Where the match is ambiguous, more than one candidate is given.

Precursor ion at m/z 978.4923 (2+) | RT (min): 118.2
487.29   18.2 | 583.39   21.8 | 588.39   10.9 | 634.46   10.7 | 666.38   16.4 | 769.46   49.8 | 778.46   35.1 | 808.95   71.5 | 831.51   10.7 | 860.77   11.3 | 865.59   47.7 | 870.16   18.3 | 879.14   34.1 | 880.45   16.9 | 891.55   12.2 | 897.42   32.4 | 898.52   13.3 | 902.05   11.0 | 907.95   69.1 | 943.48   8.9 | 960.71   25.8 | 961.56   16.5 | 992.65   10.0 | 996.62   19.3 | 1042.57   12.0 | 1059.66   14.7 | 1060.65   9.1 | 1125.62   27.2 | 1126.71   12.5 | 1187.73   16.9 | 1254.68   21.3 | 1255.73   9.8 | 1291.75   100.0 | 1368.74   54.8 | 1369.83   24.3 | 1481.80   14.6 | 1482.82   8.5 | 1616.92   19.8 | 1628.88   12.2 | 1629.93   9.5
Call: AQQFINEEVQSVEDAIK[+8.0142]
Confidence: 99%
Chemical formula: C78[13C]6H134N20[15N]2O31
Calculated mass: 1954.9727 Da
Error: -1.4 ppm
Cleavages seen: 10 of 16
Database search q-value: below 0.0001
Protein: S1 RNA binding domain protein (NWMN_1969, A0A0H3KHW5)
Precursor neutral mass: 1954.970 Da
Residues whose order the peaks leave open: A1-Q2, S11-V12, E13-K17
Assignments:
1368.74: y12
769.46: y7
879.14: y15^2+
897.42: y8
1125.62: y10
1369.83: y12 iso1
583.39: y5
1254.68: y11
996.62: y9
870.16: y15-H2O^2+
1187.73: b10
880.45: y8-NH3
1059.66: b9
1481.80: y13
898.52: y8 iso1
1126.71: y10 iso1
1628.88: y14
1042.57: b9-NH3
588.39: b5
831.51: b7
1255.73: y11 iso1
1629.93: y14 iso1
1060.65: b9 iso1
943.48: b8-NH3
1482.82: y13 iso1

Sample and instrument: Sampled organism(s): Staphylococcus aureus subsp. aureus str. Newman. Proteins were proteolysed with trypsin. How were the ions fragmented? By CID. Low-resolution MS/MS; allow 0.5 m/z on fragment masses.